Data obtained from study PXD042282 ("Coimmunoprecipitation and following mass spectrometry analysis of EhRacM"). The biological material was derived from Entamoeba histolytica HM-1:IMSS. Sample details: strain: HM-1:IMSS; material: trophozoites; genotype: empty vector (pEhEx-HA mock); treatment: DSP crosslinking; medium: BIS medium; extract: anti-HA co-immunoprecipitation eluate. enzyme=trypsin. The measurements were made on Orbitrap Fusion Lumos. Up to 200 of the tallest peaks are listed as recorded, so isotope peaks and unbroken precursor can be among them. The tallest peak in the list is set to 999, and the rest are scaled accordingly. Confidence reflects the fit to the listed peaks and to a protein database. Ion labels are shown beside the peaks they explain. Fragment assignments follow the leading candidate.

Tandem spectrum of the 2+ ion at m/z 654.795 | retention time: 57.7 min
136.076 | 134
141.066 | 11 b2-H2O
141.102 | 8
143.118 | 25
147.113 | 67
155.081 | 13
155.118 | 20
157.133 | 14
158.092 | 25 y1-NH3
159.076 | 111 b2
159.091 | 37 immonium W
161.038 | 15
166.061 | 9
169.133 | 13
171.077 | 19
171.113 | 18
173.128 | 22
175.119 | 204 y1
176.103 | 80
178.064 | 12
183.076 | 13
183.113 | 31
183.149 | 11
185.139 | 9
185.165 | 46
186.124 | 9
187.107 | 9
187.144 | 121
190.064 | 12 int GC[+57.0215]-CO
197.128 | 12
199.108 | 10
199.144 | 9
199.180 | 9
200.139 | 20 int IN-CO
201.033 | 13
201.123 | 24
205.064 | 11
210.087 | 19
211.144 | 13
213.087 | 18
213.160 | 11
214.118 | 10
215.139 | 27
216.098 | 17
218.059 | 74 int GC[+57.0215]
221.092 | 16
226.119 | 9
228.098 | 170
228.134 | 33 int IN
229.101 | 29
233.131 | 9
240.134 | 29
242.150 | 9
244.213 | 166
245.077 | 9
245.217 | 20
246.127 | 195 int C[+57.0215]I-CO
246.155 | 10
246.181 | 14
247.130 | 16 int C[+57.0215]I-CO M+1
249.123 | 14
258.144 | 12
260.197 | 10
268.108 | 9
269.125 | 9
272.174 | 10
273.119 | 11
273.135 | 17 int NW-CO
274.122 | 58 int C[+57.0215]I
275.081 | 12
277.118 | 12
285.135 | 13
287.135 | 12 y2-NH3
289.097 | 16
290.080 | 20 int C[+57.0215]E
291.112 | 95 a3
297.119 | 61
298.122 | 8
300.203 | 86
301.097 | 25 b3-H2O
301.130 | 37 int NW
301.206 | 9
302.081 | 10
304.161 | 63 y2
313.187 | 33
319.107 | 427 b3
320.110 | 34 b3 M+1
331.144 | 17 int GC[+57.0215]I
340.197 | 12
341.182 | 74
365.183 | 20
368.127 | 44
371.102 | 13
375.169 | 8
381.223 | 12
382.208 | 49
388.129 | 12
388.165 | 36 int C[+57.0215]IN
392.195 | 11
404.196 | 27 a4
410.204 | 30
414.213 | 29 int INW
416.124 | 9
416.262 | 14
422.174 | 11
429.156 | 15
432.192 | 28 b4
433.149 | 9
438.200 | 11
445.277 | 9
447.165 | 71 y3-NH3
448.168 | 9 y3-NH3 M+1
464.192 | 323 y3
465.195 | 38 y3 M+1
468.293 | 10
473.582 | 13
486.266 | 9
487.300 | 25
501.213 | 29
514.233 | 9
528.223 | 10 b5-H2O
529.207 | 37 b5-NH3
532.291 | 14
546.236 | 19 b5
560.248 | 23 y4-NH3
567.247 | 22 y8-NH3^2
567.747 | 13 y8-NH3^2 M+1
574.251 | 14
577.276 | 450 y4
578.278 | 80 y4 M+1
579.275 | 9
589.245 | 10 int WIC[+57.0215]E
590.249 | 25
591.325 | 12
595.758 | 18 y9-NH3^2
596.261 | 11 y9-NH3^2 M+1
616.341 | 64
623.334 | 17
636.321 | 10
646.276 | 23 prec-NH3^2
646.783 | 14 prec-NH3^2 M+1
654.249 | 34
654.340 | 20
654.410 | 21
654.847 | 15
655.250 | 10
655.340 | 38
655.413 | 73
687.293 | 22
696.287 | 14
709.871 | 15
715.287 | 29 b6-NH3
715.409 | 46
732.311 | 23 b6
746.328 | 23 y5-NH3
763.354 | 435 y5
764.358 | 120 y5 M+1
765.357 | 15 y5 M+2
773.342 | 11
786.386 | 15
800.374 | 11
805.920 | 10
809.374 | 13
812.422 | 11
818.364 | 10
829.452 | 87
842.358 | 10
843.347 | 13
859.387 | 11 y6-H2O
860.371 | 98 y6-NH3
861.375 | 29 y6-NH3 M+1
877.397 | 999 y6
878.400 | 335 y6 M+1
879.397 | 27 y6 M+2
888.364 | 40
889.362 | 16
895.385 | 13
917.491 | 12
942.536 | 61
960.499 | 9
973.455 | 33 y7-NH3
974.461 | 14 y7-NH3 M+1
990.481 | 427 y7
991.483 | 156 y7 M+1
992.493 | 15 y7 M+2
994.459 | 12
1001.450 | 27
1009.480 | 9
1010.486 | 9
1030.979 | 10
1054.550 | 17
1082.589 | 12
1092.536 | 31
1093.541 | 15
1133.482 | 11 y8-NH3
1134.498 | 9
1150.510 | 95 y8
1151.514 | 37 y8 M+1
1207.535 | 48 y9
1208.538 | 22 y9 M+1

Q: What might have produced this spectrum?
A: TGC[+57.0215]INWIC[+57.0215]ER
Probability correct: 99%

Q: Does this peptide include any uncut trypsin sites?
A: None present.

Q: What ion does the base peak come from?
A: For m/z 877.397, the assignment is y6: the last 6 residues (NWICER), charge 1+.